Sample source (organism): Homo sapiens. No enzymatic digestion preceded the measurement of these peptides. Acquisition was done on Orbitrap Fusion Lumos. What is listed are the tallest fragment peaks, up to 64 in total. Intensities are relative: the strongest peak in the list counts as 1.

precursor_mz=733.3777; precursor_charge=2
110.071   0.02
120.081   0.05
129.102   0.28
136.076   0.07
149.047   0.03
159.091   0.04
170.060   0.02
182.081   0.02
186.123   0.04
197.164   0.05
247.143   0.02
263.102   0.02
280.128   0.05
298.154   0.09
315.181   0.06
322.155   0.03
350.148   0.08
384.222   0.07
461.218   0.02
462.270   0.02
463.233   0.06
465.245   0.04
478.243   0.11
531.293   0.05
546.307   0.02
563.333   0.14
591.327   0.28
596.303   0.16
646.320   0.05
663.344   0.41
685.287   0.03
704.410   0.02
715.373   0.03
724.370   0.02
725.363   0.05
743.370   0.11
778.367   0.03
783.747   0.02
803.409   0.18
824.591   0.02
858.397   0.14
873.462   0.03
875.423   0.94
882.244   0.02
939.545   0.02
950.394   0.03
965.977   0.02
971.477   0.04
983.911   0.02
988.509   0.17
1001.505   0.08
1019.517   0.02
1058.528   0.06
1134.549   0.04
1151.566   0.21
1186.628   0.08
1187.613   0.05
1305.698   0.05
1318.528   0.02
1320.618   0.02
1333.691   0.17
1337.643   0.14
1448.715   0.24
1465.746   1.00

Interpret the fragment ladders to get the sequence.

The precursor at m/z 733.3777, charge 2+, has a neutral mass of 1464.741 Da.

y-ion ladder, read starting at the C-terminus, from H2O plus a proton (19.018):
y2 280.128: +261.110 = maybe F + N; order not shown
y4 465.245: +185.117 = maybe G + K; order not shown
y6 663.344: +198.099 = maybe P + T; order not shown
y7 778.367: +115.023 = D
y8 875.423: +97.056 = P
y9 988.509: +113.086 = L/I
y10 1151.566: +163.057 = Y
y11 1337.643: +186.077 = W
From the last y ion to the whole peptide (MH+): 128.11 = K

b ladder, read from the N-terminal end, beginning with a proton (1.007):
b2 315.181: +314.174 = maybe K + W; order not shown
b3 478.243: +163.062 = Y
b4 591.327: +113.084 = L/I
b6 803.409: +212.082 = maybe D + P; order not shown
b8 1001.505: +198.096 = maybe P + T; order not shown
b9 1058.528: +57.023 = G
b10 1186.628: +128.100 = K
b11 1333.691: +147.063 = F
Subtracting water and the last b ion from MH+: 114.05 = N

The steps fix KWYLPD(198.096 Da)GKFN, where a mass stands for residues that they leave open. L is written for L/I.

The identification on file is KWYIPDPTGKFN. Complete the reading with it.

Gap 198.096 -> PT (198.100)
Its calculated mass is 1464.740 Da, and the precursor gives 1464.741.

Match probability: 0.99
Fragment annotation: 120.081: F immonium, 136.076: Y immonium, 159.091: W immonium, 186.123: internal-GK, 263.102: y2-NH3, 280.128: y2, 298.154: b2-NH3, 315.181: b2, 322.155: internal-WY-CO, 350.148: internal-WY, 384.222: internal-PTGK, 461.218: b3-NH3, 463.233: internal-WYI, 465.245: y4, 478.243: b3, 531.293: internal-PTGKF, 563.333: a4, 591.327: b4, 596.303: internal-PDPTGK, 646.320: y6-NH3, 663.344: y6, 724.370: parent-H2O++, 778.367: y7, 803.409: b6, 858.397: y8-NH3, 875.423: y8, 971.477: y9-NH3, 988.509: y9, 1001.505: b8, 1058.528: b9, 1134.549: y10-NH3, 1151.566: y10, 1186.628: b10, 1305.698: a11, 1320.618: y11-NH3, 1333.691: b11, 1337.643: y11, 1465.746: parent